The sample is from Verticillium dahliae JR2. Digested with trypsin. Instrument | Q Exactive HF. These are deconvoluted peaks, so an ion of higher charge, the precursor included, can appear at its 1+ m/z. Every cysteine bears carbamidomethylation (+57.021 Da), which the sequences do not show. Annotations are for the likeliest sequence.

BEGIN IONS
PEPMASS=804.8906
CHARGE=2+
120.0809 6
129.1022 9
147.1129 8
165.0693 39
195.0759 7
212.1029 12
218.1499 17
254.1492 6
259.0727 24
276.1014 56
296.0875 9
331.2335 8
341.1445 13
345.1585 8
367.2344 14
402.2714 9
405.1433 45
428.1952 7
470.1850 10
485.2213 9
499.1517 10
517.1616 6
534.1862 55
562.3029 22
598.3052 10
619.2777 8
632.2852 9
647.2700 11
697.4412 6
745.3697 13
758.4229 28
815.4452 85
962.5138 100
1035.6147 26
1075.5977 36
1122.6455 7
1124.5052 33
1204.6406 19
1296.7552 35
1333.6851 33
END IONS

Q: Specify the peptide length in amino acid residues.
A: Number of residues: 14.

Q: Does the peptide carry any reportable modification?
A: Yes, namely oxidation on M1.

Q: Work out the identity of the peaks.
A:
- 120.08: imm. F
- 129.10: y1-H2O
- 147.11: y1
- 212.10: b2-CH4SO
- 218.15: y2
- 254.15: internal-GPV
- 259.07: b2-NH3
- 276.10: b2
- 331.23: y3
- 341.14: b3-CH4SO
- 345.16: internal-CAI
- 402.27: y4
- 405.14: b3
- 428.20: internal-PVCA
- 470.19: b4-CH4SO
- 517.16: b4-NH3
- 534.19: b4
- 562.30: y5
- 619.28: a5
- 647.27: b5
- 758.42: y7
- 815.45: y8
- 962.51: y9
- 1075.60: y10
- 1204.64: y11
- 1333.69: y12

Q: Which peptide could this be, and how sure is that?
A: M[+15.9949]QEEIFGPVCAIAK
Estimated probability: 0.99

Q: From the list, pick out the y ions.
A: y1, y2, y3, y4, y5, y7, y8, y9, y10, y11 and y12.